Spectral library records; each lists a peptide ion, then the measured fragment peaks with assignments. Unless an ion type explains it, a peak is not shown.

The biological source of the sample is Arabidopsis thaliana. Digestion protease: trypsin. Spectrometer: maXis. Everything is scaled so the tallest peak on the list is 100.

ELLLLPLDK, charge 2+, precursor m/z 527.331
211.143	6	int. LP
215.139	30	a2
243.131	17	b2
245.117	6	y2-NH3
262.140	25	y2
326.172	17	int. PLD
338.211	11	b3-H2O
358.200	3	y3-NH3
375.223	10	y3
454.264	13	y4-H2O
472.276	100	y4
585.362	25	y5
698.443	5	y6
811.535	8	y7
Chance of being right: 0.99